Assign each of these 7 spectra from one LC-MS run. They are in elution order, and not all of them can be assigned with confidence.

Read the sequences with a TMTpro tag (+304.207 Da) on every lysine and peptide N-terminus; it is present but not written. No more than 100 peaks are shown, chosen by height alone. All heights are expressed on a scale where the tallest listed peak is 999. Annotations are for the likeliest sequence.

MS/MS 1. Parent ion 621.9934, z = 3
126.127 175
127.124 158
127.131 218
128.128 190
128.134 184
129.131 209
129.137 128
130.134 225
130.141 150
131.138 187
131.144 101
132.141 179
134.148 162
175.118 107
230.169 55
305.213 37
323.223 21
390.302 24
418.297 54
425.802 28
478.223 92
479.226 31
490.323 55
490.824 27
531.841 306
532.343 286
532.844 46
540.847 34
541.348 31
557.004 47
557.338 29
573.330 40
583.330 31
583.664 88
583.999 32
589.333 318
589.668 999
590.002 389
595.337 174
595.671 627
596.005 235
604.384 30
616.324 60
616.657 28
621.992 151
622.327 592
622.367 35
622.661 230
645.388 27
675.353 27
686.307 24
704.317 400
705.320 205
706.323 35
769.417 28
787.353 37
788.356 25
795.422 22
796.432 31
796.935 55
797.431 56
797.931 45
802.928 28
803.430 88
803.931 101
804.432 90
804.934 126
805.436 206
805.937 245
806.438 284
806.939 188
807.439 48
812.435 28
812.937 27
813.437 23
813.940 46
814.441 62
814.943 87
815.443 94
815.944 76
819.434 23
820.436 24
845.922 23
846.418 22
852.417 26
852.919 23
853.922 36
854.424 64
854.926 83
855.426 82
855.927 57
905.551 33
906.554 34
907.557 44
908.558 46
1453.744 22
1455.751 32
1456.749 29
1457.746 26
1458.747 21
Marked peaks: 175.118: y1, 478.223: y4, 704.317: y6, 418.297: b1, 425.802: b2^2, 490.323: b3^2, 686.307: y6-H2O, 787.353: y7-H3PO4, 531.841: b4-H3PO4^2, 390.302: a1, 589.333: parent-H3PO4^3, 621.992: parent^3, 305.213: whole tag, 126.127: reporter, 127.124: reporter, 127.131: reporter, 128.128: reporter, 128.134: reporter, 129.131: reporter, 129.137: reporter, 130.134: reporter, 130.141: reporter, 131.138: reporter, 131.144: reporter, 132.141: reporter, 134.148: reporter, 479.226: y4 13C, 490.824: b3^2 13C, 532.343: b4-H3PO4^2 13C, 532.844: b4-H3PO4^2 13C2, 705.320: y6 13C, 706.323: y6 13C2, 788.356: y7-H3PO4 13C
Potential peptides: {"IKET[+79.9663]PESSER": "99%"}
Chemical formula: C64[13C]14H133N16[15N]4O29P
Mass error: -2.8 ppm
Precursor neutral mass: 1862.958 Da

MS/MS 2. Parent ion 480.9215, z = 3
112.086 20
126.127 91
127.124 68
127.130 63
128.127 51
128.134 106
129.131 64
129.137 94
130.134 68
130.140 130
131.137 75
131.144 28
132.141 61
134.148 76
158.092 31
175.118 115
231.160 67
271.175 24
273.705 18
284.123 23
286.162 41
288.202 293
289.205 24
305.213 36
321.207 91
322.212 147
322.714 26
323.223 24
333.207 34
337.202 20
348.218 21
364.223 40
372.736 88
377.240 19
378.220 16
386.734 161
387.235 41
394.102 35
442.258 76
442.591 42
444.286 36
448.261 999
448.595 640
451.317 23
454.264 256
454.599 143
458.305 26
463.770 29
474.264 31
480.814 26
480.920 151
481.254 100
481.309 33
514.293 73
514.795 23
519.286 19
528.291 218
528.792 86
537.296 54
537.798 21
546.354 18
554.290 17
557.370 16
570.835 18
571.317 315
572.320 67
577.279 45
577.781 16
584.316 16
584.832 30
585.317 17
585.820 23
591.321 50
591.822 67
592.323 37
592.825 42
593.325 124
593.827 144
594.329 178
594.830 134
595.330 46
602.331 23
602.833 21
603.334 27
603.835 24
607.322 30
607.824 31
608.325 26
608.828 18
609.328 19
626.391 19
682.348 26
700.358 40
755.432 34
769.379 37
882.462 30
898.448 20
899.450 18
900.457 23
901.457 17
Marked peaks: 175.118: y1, 288.202: y2, 474.264: y4, 571.317: y5, 286.162: y5^2, 700.358: y6, 231.160: b1^2, 577.279: b7^2, 158.092: y1-NH3, 271.175: y2-NH3, 554.290: y5-NH3, 682.348: y6-H2O, 769.379: y7-H3PO4, 882.462: y8-H3PO4, 557.370: b2-NH3, 322.212: b3-H3PO4^2, 386.734: b4-H3PO4^2, 463.770: b6-H3PO4^2, 528.291: b7-H3PO4^2, 584.832: b8-H3PO4^2, 448.261: parent-H3PO4^3, 480.920: parent^3, 284.123: internal EPG, 394.102: internal S[+79.9663]EP, 112.086: R-NH3 immonium, 305.213: whole tag, 126.127: reporter, 127.124: reporter, 127.130: reporter, 128.127: reporter, 128.134: reporter, 129.131: reporter, 129.137: reporter, 130.134: reporter, 130.140: reporter, 131.137: reporter, 131.144: reporter, 132.141: reporter, 134.148: reporter, 289.205: y2 13C, 322.714: b3-H3PO4^2 13C, 387.235: b4-H3PO4^2 13C, 448.595: parent-H3PO4^3 13C, 481.254: parent^3 13C, 528.792: b7-H3PO4^2 13C, 572.320: y5 13C, 577.781: b7^2 13C
Potential peptides: {"RLS[+79.9663]EPGELR": "99%"}
Chemical formula: C52[13C]7H103N16[15N]2O21P
Mass error: -2.2 ppm
Precursor neutral mass: 1439.743 Da

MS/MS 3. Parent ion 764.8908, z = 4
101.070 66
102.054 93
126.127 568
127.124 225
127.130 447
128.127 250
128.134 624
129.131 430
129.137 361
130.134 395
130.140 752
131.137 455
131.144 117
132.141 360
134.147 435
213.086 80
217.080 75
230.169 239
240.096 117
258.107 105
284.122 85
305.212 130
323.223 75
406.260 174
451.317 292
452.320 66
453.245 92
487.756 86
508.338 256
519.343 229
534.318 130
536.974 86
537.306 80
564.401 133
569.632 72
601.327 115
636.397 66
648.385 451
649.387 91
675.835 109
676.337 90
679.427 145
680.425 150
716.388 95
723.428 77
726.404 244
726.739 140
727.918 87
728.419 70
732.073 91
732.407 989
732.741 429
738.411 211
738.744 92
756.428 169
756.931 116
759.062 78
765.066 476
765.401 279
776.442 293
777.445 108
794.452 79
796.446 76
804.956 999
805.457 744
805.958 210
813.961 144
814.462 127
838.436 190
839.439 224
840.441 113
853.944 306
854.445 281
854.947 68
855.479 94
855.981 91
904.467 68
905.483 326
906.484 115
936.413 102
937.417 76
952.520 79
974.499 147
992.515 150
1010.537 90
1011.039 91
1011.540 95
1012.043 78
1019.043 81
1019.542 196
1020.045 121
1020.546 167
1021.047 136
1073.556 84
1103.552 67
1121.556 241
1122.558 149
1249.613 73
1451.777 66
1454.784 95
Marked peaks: 451.317: y1, 508.338: y2, 636.397: y3, 723.428: y4, 853.944: y13^2, 569.632: y13^3, 904.467: y14^2, 406.260: b1, 519.343: b2, 648.385: b3, 776.442: b4, 905.483: b5, 992.515: b6, 1121.556: b7, 1249.613: b8, 727.918: y11-H3PO4^2, 756.428: y12-H3PO4^2, 804.956: y13-H3PO4^2, 855.479: y14-H3PO4^2, 974.499: b6-H2O, 1103.552: b7-H2O, 101.070: Q immonium, 102.054: E immonium, 305.212: whole tag, 126.127: reporter, 127.124: reporter, 127.130: reporter, 128.127: reporter, 128.134: reporter, 129.131: reporter, 129.137: reporter, 130.134: reporter, 130.140: reporter, 131.137: reporter, 131.144: reporter, 132.141: reporter, 134.147: reporter, 452.320: y1 13C, 649.387: b3 13C, 728.419: y11-H3PO4^2 13C, 756.931: y12-H3PO4^2 13C, 777.445: b4 13C, 805.457: y13-H3PO4^2 13C, 805.958: y13-H3PO4^2 13C2, 854.445: y13^2 13C, 854.947: y13^2 13C2, 855.981: y14-H3PO4^2 13C, 906.484: b5 13C, 1122.558: b7 13C
Potential peptides: {"TLEQESEQTPGPARPQS[+79.9663]LSQGK": "80%", "TLEQESEQTPGPARPQSLS[+79.9663]QGK": "5%"}
Precursor neutral mass: 3055.534 Da

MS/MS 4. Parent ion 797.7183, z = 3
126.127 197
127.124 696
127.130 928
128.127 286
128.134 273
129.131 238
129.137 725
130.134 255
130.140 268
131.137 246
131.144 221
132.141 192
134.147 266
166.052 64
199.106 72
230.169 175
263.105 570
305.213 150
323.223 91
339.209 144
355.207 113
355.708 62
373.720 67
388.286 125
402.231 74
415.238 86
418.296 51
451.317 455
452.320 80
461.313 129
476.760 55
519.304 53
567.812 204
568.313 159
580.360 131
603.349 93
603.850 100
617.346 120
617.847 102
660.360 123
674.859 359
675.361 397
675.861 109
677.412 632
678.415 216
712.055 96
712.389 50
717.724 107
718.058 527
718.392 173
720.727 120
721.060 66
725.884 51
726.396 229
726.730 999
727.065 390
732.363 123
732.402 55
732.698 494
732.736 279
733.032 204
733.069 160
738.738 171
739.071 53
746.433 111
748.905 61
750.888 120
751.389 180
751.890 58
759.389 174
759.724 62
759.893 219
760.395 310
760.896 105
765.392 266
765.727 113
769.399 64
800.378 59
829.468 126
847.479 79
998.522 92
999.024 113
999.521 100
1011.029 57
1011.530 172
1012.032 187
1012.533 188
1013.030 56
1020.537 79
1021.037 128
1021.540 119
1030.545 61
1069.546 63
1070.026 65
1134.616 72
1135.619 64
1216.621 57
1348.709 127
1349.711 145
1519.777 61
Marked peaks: 451.317: y1, 580.360: y2, 677.412: y3, 339.209: y3^2, 461.313: b1, 476.760: b6^2, 746.433: y4-H3PO4, 373.720: y4-H3PO4^2, 1134.616: b8-H3PO4, 567.812: b8-H3PO4^2, 617.346: b9-H3PO4^2, 1348.709: b10-H3PO4, 674.859: b10-H3PO4^2, 305.213: whole tag, 126.127: reporter, 127.124: reporter, 127.130: reporter, 128.127: reporter, 128.134: reporter, 129.131: reporter, 129.137: reporter, 130.134: reporter, 130.140: reporter, 131.137: reporter, 131.144: reporter, 132.141: reporter, 134.147: reporter, 452.320: y1 13C, 568.313: b8-H3PO4^2 13C, 617.847: b9-H3PO4^2 13C, 675.361: b10-H3PO4^2 13C, 675.861: b10-H3PO4^2 13C2, 678.415: y3 13C, 1135.619: b8-H3PO4 13C, 1349.711: b10-H3PO4 13C
Potential peptides: {"RPYGSSLS[+79.9663]VDTS[+79.9663]PEK": "99%"}
Chemical formula: C85[13C]14H163N21[15N]4O38P2
Mass error: -3.6 ppm
Precursor neutral mass: 2390.133 Da

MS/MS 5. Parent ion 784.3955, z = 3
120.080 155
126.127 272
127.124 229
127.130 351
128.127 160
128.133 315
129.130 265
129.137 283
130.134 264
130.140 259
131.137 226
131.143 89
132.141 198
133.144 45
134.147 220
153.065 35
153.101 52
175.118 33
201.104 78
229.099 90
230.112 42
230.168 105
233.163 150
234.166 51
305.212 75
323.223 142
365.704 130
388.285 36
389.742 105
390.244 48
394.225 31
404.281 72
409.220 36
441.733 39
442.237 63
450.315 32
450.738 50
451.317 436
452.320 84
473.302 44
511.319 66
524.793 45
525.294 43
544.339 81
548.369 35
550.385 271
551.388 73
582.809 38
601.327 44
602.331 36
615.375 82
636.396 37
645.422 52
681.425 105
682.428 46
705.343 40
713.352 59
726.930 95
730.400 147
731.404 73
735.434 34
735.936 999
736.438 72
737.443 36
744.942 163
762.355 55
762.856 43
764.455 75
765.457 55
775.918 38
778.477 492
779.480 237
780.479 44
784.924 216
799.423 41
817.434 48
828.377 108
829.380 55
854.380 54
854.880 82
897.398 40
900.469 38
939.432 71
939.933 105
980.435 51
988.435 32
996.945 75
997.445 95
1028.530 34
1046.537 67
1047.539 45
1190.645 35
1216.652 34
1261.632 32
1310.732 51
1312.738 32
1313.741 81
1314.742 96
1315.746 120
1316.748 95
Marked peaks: 451.317: y1, 550.385: y2, 681.425: y3, 778.477: y4, 389.742: y4^2, 404.281: b1, 713.352: b4, 828.377: b5, 1190.645: y9-NH3, 473.302: b2-H3PO4, 544.339: b3-H3PO4, 615.375: b4-H3PO4, 730.400: b5-H3PO4, 817.434: b6-H3PO4, 897.398: b6-H2O, 1046.537: b8-H3PO4, 305.212: whole tag, 126.127: reporter, 127.124: reporter, 127.130: reporter, 128.127: reporter, 128.133: reporter, 129.130: reporter, 129.137: reporter, 130.134: reporter, 130.140: reporter, 131.137: reporter, 131.143: reporter, 132.141: reporter, 133.144: reporter, 134.147: reporter, 390.244: y4^2 13C, 452.320: y1 13C, 551.388: y2 13C, 682.428: y3 13C, 731.404: b5-H3PO4 13C, 779.480: y4 13C, 780.479: y4 13C2, 829.380: b5 13C, 1047.539: b8-H3PO4 13C
Potential peptides: {"VS[+79.9663]AADSTQVDGGTPMVK": "99%"}
Chemical formula: C84[13C]14H166N21[15N]4O36PS
Mass error: -3.8 ppm
Precursor neutral mass: 2350.165 Da

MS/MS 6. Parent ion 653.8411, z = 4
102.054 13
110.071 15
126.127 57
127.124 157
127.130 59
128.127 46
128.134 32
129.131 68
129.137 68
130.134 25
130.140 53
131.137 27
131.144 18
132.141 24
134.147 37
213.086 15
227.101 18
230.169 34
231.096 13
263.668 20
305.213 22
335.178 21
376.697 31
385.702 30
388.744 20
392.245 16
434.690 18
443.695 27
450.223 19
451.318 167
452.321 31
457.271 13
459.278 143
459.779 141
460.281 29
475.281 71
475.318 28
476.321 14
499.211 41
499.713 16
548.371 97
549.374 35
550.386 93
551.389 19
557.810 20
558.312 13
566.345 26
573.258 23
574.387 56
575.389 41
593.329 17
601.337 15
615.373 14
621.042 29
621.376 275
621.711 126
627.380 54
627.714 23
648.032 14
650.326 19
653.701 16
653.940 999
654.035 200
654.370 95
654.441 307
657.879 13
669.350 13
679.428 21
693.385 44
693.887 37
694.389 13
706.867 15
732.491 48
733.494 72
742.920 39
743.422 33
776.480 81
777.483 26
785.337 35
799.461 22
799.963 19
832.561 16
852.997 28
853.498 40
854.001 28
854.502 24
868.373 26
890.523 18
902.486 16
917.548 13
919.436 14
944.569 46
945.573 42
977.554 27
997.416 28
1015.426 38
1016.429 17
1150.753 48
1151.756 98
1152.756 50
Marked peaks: 451.318: y1, 550.386: y2, 679.428: y3, 776.480: y4, 388.744: y4^2, 890.523: y5, 977.554: y6, 557.810: y7^2, 593.329: y8^2, 693.385: y10^2, 742.920: y11^2, 799.461: y12^2, 392.245: b1, 573.258: b2, 785.337: b4, 1015.426: b6, 475.281: b2-H3PO4, 868.373: b5-H2O, 997.416: b6-H2O, 102.054: E immonium, 110.071: H immonium, 305.213: whole tag, 126.127: reporter, 127.124: reporter, 127.130: reporter, 128.127: reporter, 128.134: reporter, 129.131: reporter, 129.137: reporter, 130.134: reporter, 130.140: reporter, 131.137: reporter, 131.144: reporter, 132.141: reporter, 134.147: reporter, 452.321: y1 13C, 551.389: y2 13C, 558.312: y7^2 13C, 693.887: y10^2 13C, 694.389: y10^2 13C2, 743.422: y11^2 13C, 777.483: y4 13C, 799.963: y12^2 13C, 1016.429: b6 13C
Potential peptides: {"ST[+79.9663]PDTELVTVAHSNPEVK": "99%"}
Chemical formula: C98[13C]14H185N24[15N]4O40P
Mass error: -1.5 ppm
Precursor neutral mass: 2611.335 Da

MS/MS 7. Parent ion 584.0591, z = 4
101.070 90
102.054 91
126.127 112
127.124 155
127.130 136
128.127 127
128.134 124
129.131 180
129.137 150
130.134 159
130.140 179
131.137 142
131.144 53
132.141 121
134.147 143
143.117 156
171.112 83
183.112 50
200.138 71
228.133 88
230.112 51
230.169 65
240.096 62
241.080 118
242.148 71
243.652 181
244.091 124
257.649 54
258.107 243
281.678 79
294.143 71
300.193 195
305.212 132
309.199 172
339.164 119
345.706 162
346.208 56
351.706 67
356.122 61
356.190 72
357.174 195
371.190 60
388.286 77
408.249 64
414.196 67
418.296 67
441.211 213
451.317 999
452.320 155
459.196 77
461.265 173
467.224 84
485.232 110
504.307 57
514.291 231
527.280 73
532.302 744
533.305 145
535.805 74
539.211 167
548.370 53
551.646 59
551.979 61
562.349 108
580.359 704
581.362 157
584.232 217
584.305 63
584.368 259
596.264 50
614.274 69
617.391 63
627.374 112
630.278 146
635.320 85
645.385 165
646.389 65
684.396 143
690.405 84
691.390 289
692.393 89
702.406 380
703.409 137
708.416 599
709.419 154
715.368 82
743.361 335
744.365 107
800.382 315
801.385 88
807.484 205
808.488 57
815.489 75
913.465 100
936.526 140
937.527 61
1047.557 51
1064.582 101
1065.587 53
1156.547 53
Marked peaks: 451.317: y1, 580.359: y2, 708.416: y3, 807.484: y4, 936.526: y5, 1064.582: y6, 630.278: b3, 743.361: b4, 800.382: b5, 913.465: b6, 1156.547: b8, 562.349: y2-H2O, 281.678: y2-H2O^2, 690.405: y3-H2O, 691.390: y3-NH3, 345.706: y3-H2O^2, 1047.557: y6-NH3, 461.265: b2-H3PO4, 532.302: b3-H3PO4, 645.385: b4-H3PO4, 702.406: b5-H3PO4, 815.489: b6-H3PO4, 715.368: a4, 143.117: internal IG-CO, 171.112: internal IG, 200.138: internal NI-CO, 228.133: internal NI, 230.112: internal QE-CO, 240.096: internal QE-H2O, 242.148: internal IQ, 244.091: internal EN, 258.107: internal QE, 339.164: internal IEN-H2O, 356.190: internal NIQ, 357.174: internal IEN, 371.190: internal IQE, 414.196: internal GIEN, 485.232: internal ENIQ, 101.070: Q immonium, 102.054: E immonium, 305.212: whole tag, 126.127: reporter, 127.124: reporter, 127.130: reporter, 128.127: reporter, 128.134: reporter, 129.131: reporter, 129.137: reporter, 130.134: reporter, 130.140: reporter, 131.137: reporter, 131.144: reporter, 132.141: reporter, 134.147: reporter, 346.208: y3-H2O^2 13C, 452.320: y1 13C, 533.305: b3-H3PO4 13C, 581.362: y2 13C, 646.389: b4-H3PO4 13C, 692.393: y3-NH3 13C, 703.409: b5-H3PO4 13C, 709.419: y3 13C, 744.365: b4 13C, 801.385: b5 13C, 808.488: y4 13C, 937.527: y5 13C, 1065.587: y6 13C
Potential peptides: {"SS[+79.9663]AIGIENIQEVQEK": "95%"}
Chemical formula: C85[13C]14H168N21[15N]4O36P
Mass error: -4.3 ppm
Precursor neutral mass: 2332.207 Da

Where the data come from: Digested with trypsin. Fragmentation mode: HCD.